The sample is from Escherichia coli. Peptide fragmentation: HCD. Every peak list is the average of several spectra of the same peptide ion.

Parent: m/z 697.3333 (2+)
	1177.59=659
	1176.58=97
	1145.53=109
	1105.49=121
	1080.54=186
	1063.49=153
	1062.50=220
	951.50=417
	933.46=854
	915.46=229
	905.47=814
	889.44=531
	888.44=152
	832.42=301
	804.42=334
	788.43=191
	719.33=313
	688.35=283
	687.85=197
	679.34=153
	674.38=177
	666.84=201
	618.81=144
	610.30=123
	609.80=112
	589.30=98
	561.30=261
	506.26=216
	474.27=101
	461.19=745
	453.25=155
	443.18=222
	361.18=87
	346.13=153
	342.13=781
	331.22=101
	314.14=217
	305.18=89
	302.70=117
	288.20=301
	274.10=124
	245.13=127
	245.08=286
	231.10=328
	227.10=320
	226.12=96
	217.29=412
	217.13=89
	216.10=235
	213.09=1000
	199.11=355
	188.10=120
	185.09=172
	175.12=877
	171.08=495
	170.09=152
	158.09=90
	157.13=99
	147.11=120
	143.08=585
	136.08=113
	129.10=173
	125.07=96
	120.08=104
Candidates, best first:
#1 [Carboxymethyl]-GTPEYNISLGER	secure
Molecular formula: C59H92N16O23
Calculated mass: 1392.6521 Da
Share of listed intensity explained: 21%
Bond coverage: 9 of 11
Protein match: Peptidoglycan-associated lipoprotein (pal, P0A912)
Location: 113-124
Species: Escherichia coli
Assignments: y1 at 175.12, y3 at 361.18, y4 at 474.27, y5 at 561.30, y6 at 674.38, y7 at 788.43, y8 at 951.50, y9 at 1080.54, y10 at 1177.59, y10^2 at 589.30, b3 at 314.14, b4 at 443.18, y1-NH3 at 158.09, Y immonium at 136.08